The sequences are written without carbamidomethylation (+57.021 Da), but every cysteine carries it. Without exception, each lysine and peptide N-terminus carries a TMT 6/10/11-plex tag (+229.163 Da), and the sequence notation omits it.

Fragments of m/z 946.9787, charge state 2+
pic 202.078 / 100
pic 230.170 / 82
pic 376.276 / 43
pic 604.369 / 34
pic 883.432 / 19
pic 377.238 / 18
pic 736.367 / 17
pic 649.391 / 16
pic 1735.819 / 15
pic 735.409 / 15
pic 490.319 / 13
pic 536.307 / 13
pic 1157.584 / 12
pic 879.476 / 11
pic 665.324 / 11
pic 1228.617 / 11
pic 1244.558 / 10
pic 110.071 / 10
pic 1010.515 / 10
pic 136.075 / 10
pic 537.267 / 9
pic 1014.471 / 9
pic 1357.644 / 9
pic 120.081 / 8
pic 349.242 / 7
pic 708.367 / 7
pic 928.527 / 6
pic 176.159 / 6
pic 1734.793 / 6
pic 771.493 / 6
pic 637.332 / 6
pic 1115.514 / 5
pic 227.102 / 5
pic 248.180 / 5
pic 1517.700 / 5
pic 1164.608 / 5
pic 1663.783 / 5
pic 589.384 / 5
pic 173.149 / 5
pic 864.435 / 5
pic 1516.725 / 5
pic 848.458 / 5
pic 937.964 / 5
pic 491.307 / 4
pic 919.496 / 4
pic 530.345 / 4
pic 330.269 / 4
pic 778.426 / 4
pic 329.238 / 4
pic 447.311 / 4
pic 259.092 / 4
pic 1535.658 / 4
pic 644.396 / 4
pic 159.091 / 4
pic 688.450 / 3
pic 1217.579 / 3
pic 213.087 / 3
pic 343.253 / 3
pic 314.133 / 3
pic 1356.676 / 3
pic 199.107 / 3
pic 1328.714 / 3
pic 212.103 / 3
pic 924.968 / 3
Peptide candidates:
* FCQAFMTELCK - 0.99
Calculated mass: 1891.9400 Da
Error: +1.5 ppm
Intensity explained: 52%
Bond coverage: 10 of 10
Neutral mass: 1891.943 Da
Stretches of unproven order: none
Ions assigned: {"230.170": "cleaved tag", "376.276": "y1", "883.432": "b5", "377.238": "b1", "736.367": "b4", "649.391": "y3", "536.307": "y2", "1157.584": "y7", "879.476": "y5", "665.324": "b3", "1228.617": "y8", "1244.558": "b8", "1010.515": "y6", "537.267": "b2", "1014.471": "b6", "1357.644": "b9", "120.081": "imm. F", "349.242": "a1", "708.367": "a4", "637.332": "a3", "1115.514": "b7", "1517.700": "b10", "1516.725": "y10", "937.964": "parent-H2O²⁺", "778.426": "y4", "1356.676": "y9"}

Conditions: This sample is of Chryseobacterium sp. P567 origin. Conditions of this sample: strain: WX1; material: cells; time: 24 h; medium: doxycycline degradation medium. Peptides were produced with trypsin as the protease. Spectra were acquired by HCD fragmentation; the instrument was Orbitrap Exploris 480.